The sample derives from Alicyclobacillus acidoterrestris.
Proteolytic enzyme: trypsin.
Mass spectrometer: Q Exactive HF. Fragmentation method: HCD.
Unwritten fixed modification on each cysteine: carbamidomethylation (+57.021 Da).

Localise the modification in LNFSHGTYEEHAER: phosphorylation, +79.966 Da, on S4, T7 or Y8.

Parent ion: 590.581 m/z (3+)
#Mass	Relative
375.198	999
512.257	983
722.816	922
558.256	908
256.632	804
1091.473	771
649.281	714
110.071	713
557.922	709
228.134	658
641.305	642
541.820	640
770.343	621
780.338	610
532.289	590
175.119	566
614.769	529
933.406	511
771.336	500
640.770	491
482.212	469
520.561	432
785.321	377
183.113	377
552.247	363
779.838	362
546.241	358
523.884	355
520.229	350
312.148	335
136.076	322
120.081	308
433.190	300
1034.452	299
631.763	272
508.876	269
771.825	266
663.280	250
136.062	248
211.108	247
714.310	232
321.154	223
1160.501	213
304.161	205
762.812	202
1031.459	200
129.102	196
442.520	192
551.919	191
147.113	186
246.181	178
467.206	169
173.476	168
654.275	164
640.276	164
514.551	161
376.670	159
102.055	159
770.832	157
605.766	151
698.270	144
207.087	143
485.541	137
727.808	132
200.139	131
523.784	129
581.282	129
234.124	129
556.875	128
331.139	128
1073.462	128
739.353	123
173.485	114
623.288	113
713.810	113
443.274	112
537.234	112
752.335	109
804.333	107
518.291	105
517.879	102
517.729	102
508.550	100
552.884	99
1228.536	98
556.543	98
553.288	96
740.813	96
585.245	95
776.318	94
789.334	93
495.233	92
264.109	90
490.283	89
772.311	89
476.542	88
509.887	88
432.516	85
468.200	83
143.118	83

Checked against y9++ at 546.241, y10++ at 614.769 and y9 at 1091.473: S4 fits, no fit for T7. What is seen for y10++ at 614.769, y7 at 933.406 and y9 at 1091.473 fits S4 and does not fit Y8. The modification is placed on S4, which gives LNFS[+79.9663]HGTYEEHAER.

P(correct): 0.99
Fragment matches: [(175.119, "y1"), (304.161, "y2"), (512.257, "y4"), (256.632, "y4++"), (641.305, "y5"), (321.154, "y5++"), (770.343, "y6"), (933.406, "y7"), (467.206, "y7++"), (1034.452, "y8"), (517.729, "y8++"), (1091.473, "y9"), (546.241, "y9++"), (1228.536, "y10"), (614.769, "y10++"), (552.884, "y13+++"), (228.134, "b2"), (375.198, "b3"), (698.270, "b11++"), (495.233, "y4-NH3"), (623.288, "y5-H2O"), (312.148, "y5-H2O++"), (752.335, "y6-H2O"), (376.670, "y6-H2O++"), (1073.462, "y9-H2O"), (537.234, "y9-H2O++"), (605.766, "y10-H2O++"), (722.816, "y12-H3PO4++"), (779.838, "y13-H3PO4++"), (211.108, "b2-NH3"), (581.282, "b5-H3PO4"), (739.353, "b7-H3PO4"), (1031.459, "b9-H3PO4"), (1160.501, "b10-H3PO4"), (649.281, "b11-H3PO4++"), (200.139, "a2"), (557.922, "precursor-H3PO4+++"), (102.055, "Imm-E"), (110.071, "Imm-H"), (120.081, "Imm-F"), (136.076, "Imm-Y"), (558.256, "precursor-H3PO4+++ isotope"), (780.338, "y13-H3PO4++ isotope")]